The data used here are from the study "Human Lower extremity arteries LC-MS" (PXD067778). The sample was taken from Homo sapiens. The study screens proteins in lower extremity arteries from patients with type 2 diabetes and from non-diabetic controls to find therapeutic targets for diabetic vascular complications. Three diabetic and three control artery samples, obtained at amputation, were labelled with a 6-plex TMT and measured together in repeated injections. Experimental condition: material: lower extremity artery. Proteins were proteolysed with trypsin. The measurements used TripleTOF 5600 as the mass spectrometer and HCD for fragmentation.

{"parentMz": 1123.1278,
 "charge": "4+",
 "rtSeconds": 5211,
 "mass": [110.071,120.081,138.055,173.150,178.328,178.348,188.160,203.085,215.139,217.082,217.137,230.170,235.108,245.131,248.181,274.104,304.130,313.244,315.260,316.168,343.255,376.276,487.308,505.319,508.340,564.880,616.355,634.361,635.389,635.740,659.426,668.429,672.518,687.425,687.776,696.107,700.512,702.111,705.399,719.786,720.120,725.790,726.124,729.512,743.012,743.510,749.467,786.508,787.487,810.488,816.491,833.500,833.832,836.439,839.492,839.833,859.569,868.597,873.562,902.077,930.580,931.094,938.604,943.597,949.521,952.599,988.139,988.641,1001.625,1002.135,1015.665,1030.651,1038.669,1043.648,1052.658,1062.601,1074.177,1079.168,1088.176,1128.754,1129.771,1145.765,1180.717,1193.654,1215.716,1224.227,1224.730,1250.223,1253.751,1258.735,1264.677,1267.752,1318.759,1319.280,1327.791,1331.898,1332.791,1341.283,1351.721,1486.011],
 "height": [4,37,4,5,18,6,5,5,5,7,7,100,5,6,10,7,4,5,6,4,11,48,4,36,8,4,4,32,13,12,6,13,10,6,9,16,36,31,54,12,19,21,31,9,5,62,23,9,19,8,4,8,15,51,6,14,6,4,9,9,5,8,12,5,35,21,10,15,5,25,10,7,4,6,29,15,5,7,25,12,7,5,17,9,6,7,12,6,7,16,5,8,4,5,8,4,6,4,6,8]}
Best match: [TMT6plex]-LK[TMT6plex]PAFIK[TMT6plex]PYGTVTAANSSFLTDGASAMLIMAEEK[TMT6plex] (99%)
Modifications: a TMT 6/10/11-plex tag on the N-terminus, a TMT 6/10/11-plex tag on K2, a TMT 6/10/11-plex tag on K7 and a TMT 6/10/11-plex tag on K34
Matched intensity: 74%
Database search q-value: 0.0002
From protein: Trifunctional enzyme subunit beta, mitochondrial (HADHB, P55084)
Location: 292-325
Observed mass: 4488.482 Da
Residues the ladder does not order: P3-A4, P8-Y9, L20-A24
Explained peaks: 120.081 is imm F, 203.085 is int. AM, 215.139 is int. LT, 217.082 is int. TD, 217.137 is int. ML-CO, 230.170 is intact tag, 235.108 is int. SF, 245.131 is int. ML, 274.104 is int. TDG, 315.260 is a1, 316.168 is int. AML, 343.255 is b1, 376.276 is y1, 487.308 is y2-H2O, 505.319 is y2, 508.340 is b5++, 564.880 is b6++, 616.355 is y3-H2O, 634.361 is y3, 668.429 is b12+++, 672.518 is a2, 700.512 is b2, 702.111 is b13+++, 705.399 is y4, 725.790 is b14+++, 726.124 is b14+++ M+1, 743.510 is b7++, 749.467 is b15+++, 786.508 is int. PAFIK[TMT6plex], 787.487 is b16+++, 816.491 is b17+++, 836.439 is y5, 868.597 is b4, 873.562 is b9++, 902.077 is b10++, 943.597 is b11-H2O++, 949.521 is y6, 952.599 is b11++, 1002.135 is b12++, 1015.665 is b5, 1043.648 is b13-H2O++, 1052.658 is b13++, 1062.601 is y7, 1079.168 is b14-H2O++, 1088.176 is b14++, 1128.754 is b6, 1180.717 is b16++, 1193.654 is y8, 1215.716 is b17-NH3++, 1224.227 is b17++, 1224.730 is b17++ M+1, 1258.735 is b18-H2O++, 1264.677 is y9, 1267.752 is b18++, 1341.283 is b19++, 1351.721 is y10, 1486.011 is b7